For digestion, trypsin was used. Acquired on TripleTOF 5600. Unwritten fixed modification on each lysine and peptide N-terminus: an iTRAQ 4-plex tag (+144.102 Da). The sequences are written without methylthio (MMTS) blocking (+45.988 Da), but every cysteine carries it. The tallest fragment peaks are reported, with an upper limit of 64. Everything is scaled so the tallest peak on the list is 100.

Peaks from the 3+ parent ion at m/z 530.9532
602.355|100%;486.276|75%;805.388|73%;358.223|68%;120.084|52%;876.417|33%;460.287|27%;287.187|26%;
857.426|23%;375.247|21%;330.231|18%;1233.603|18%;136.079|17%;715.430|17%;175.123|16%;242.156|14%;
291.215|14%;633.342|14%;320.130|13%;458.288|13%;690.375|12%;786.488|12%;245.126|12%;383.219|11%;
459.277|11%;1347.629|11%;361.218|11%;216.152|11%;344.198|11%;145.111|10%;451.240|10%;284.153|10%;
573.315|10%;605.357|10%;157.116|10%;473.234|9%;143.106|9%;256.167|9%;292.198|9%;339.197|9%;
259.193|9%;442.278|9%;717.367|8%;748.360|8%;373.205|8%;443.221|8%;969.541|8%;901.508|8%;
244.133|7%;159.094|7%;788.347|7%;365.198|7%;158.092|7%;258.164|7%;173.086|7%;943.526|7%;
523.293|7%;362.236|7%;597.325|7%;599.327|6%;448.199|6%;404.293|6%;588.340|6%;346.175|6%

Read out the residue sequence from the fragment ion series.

The 3+ precursor ion, m/z 530.9532, has neutral mass 1589.838 Da.

y ladder from the C-terminus, baseline water + proton = 19.018:
y? 361.218: +342.200 = a gap (could be R + W, in either order)
y? 460.287: +99.069 = V
y? 602.355: +142.068 = perhaps A + A
y? 786.488: +184.133 = a gap (could be A + L/I, in either order)
y? 901.508: +115.020 = D
Whole peptide (MH+) minus the last y ion: 689.34 = a stretch that the mass alone does not identify

Stepping through the b ions from the N-terminus, beginning from a proton (1.007):
b2 287.187: +286.180 = perhaps A + A, after taking off the terminal +144.10
b3 358.223: +71.036 = A
b4 486.276: +128.053 = Q
b5 633.342: +147.066 = F
b6 690.375: +57.033 = G
b7 805.388: +115.013 = D
b8 876.417: +71.029 = A

Across the two ladders, b 876.417 to the complement of y 602.355: 113.08 = L/I

Result: {286.180}AQFGDAL{142.068}V{342.200}, incomplete where a mass is shown. Each L may be isoleucine.

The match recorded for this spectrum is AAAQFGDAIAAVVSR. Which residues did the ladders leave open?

286.180 = (itraq4)-AA (calculated 286.176)
142.068 = AA (calculated 142.074)
342.200 = VSR (calculated 342.202)
Total: 1589.865 Da calculated, 1589.838 Da from the precursor.

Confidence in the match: 99%
Fragment ions: 602.355 is y6 | 486.276 is b4 | 805.388 is b7 | 358.223 is b3 | 120.084 is imm. F | 876.417 is b8 | 460.287 is y4 | 287.187 is b2 | 330.231 is a3 | 633.342 is b5 | 690.375 is b6 | 786.488 is y8 | 245.126 is y2-NH3 | 361.218 is y3 | 344.198 is y3-NH3 | 256.167 is int(AIA) | 259.193 is a2 | 442.278 is y4-H2O | 901.508 is y9 | 158.092 is y1-NH3